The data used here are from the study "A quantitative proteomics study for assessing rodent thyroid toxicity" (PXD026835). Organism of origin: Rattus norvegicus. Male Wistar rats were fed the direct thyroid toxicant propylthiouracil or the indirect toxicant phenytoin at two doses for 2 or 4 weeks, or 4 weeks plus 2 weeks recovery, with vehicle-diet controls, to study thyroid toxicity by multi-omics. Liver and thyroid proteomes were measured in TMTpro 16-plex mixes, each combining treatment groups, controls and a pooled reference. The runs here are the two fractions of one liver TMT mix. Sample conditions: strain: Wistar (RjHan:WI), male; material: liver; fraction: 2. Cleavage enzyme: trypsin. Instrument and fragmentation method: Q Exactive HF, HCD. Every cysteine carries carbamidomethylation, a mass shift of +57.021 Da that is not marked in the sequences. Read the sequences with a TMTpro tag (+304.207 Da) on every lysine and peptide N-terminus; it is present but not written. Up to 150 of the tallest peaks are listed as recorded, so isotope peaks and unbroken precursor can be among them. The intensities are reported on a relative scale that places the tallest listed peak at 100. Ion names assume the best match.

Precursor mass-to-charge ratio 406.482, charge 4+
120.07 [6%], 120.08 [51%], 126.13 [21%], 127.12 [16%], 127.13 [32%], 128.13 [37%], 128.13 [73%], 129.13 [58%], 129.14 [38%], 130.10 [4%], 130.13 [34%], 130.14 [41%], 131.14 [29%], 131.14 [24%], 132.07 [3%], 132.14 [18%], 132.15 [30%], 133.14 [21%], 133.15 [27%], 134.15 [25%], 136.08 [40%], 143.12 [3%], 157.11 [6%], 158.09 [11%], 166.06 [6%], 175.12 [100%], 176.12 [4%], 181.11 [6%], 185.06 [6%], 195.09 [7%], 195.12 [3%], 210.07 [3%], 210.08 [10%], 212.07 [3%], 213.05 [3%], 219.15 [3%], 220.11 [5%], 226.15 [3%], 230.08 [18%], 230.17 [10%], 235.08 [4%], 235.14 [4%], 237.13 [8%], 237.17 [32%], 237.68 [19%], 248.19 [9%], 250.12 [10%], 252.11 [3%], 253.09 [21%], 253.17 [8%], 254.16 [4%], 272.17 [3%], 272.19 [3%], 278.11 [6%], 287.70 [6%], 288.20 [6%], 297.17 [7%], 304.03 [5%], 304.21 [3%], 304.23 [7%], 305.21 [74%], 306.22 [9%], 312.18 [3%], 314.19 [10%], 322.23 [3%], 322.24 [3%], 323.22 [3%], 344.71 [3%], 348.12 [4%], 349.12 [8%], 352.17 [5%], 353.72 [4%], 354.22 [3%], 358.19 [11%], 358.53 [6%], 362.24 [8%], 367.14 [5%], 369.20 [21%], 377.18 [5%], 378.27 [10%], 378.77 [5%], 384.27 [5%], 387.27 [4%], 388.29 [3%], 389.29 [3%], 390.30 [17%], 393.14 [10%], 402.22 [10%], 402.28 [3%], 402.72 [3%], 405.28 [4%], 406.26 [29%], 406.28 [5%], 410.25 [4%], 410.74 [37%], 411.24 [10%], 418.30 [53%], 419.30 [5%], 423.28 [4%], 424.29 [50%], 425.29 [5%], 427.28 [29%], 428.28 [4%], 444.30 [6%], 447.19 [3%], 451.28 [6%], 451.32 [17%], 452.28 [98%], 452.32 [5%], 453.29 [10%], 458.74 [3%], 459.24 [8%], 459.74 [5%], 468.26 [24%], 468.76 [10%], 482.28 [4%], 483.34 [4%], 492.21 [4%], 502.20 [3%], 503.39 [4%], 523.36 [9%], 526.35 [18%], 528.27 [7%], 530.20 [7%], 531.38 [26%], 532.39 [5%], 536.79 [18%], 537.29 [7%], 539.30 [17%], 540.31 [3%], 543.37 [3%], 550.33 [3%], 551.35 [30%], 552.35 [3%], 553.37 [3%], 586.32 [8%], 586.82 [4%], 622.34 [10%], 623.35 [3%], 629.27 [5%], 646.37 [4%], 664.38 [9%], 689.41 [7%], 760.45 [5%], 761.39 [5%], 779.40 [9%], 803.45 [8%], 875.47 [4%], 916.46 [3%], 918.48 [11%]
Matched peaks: 175.12 is y1, 444.30 is y3, 543.37 is y4, 272.19 is y4++, 353.72 is y5++, 410.74 is y6++, 468.26 is y7++, 536.79 is y8++, 358.19 is y8+++, 586.32 is y9++, 452.28 is b1, 551.35 is b2, 344.71 is b3++, 402.22 is b4++, 459.24 is b5++, 157.11 is y1-H2O, 158.09 is y1-NH3, 314.19 is y2-NH3, 427.28 is y3-NH3, 526.35 is y4-NH3, 689.41 is y5-NH3, 918.48 is y7-NH3, 528.27 is y8-NH3++, 424.29 is a1, 523.36 is a2, 230.08 is int(DN), 237.13 is int(VH), 250.12 is int(NY-CO), 253.09 is int(HD), 278.11 is int(NY), 367.14 is int(HDN), 377.18 is int(NYV), 393.14 is int(DNY), 492.21 is int(DNYV), 530.20 is int(HDNY), 120.08 is Imm-F, 136.08 is Imm-Y, 305.21 is intact tag, 126.13 is tag reporter, 127.12 is tag reporter, 127.13 is tag reporter, 128.13 is tag reporter, 128.13 is tag reporter, 129.13 is tag reporter, 129.14 is tag reporter, 130.13 is tag reporter, 130.14 is tag reporter, 131.14 is tag reporter, 131.14 is tag reporter, 132.14 is tag reporter, 132.15 is tag reporter, 133.14 is tag reporter, 133.15 is tag reporter, 134.15 is tag reporter, 176.12 is y1 M+1, 306.22 is intact tag M+1, 354.22 is y5++ M+1, 358.53 is y8+++ M+1, 402.72 is b4++ M+1, 411.24 is y6++ M+1, 425.29 is a1 M+1, 428.28 is y3-NH3 M+1, 453.29 is b1 M+1, 459.74 is b5++ M+1, 468.76 is y7++ M+1, 537.29 is y8++ M+1, 552.35 is b2 M+1, 586.82 is y9++ M+1
Sequence: FVHDNYVIRR
Posterior probability: 99%
Chemical formula: C68[13C]7H116N20[15N]2O18; Theoretical neutral mass: 1621.9013 Da; Backbone bonds with an ion: 8 of 9; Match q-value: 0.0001; Protein: Carbamoyl-phosphate synthase [ammonia], mitochondrial (Cps1, P07756); Residues: 1445-1454; Precursor neutral mass: 1621.899 Da